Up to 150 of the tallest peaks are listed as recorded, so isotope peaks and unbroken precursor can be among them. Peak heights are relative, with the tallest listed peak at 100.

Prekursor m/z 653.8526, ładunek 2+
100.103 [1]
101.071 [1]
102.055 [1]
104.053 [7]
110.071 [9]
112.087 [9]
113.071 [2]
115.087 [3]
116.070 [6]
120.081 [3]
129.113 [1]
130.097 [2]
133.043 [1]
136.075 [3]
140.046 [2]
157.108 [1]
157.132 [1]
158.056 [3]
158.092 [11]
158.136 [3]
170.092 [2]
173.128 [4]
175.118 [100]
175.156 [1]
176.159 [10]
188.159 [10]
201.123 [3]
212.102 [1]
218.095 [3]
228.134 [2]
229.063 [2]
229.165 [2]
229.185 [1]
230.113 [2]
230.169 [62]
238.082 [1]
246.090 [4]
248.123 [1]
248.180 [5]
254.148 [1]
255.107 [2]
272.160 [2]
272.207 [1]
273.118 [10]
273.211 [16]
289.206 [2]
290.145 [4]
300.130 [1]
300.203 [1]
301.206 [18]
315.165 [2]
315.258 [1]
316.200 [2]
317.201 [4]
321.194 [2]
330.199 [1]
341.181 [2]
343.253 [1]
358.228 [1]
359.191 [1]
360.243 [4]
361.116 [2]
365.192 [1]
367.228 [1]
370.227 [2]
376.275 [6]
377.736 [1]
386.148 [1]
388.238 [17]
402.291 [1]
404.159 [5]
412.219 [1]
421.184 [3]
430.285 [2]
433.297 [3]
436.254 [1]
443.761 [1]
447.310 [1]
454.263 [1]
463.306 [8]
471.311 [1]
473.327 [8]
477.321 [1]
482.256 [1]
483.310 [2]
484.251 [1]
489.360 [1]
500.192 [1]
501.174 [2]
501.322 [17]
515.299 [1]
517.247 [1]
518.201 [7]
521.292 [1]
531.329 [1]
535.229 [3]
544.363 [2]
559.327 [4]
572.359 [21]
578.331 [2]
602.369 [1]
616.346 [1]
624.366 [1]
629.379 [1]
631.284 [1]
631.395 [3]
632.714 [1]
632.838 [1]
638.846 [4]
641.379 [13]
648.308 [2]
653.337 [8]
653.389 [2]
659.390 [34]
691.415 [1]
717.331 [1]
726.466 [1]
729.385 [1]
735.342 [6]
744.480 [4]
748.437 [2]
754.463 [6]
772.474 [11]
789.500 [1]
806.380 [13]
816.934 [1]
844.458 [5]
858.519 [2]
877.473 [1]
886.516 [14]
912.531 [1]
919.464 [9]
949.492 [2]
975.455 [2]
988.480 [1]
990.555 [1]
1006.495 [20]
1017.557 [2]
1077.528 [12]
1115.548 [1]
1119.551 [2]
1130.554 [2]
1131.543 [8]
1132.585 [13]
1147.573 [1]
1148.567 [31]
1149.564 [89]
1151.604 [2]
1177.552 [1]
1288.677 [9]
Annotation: y1+ 175.118, y2+ 290.145, y3+ 421.184, y4+ 535.229, y5+ 648.308, y6+ 735.342, y7+ 806.380, y8+ 919.464, y9+ 1006.495, b1+ 301.206, b2+ 388.238, b3+ 501.322, b4+ 572.359, b5+ 659.390, b6+ 772.474, b7+ 886.516, b8+ 1017.557, b9+ 1132.585, y1-H2O+ 157.108, y1-NH3+ 158.092, y2-NH3+ 273.118, y3-NH3+ 404.159, y4-NH3+ 518.201, y5-NH3+ 631.284, y6-H2O+ 717.331, y9-H2O+ 988.480, b2-H2O+ 370.227, b3-H2O+ 483.310, b5-H2O+ 641.379, b6-H2O+ 754.463, b9-NH3+ 1115.548, a1+ 273.211, a2+ 360.243, a3+ 473.327, a4+ 544.363, a5+ 631.395, a6+ 744.480, a7+ 858.519, SI-CO internal 173.128, SI internal 201.123, NM-CO internal 218.095, IN internal 228.134, NM internal 246.090, SIA-H2O internal 254.148, SIA internal 272.160, SIN internal 315.165, SIAS internal 359.191, NMD internal 361.116, M immonium 104.053, R-NH3 immonium 112.087, R immonium 129.113, intact tag 230.169
Matches: {"[TMT6plex]-ASIASINMDR": "99%"}
PTMs: a TMT 6/10/11-plex tag on the N-terminus
Molecular formula: C51[13C]4H96N15[15N]O18S
Monoisotopic mass: 1305.6914 Da
Precursor error: -0.6 ppm
Share of listed intensity explained: 60%
Neutral mass: 1305.691 Da
Stretches of unproven order: none

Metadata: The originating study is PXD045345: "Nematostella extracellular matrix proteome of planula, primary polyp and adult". The biological material was derived from Nematostella vectensis. Recorded for this sample: material: decellularized mesoglea (extracellular matrix). Digestion enzyme: trypsin. Instrument of acquisition: Q Exactive.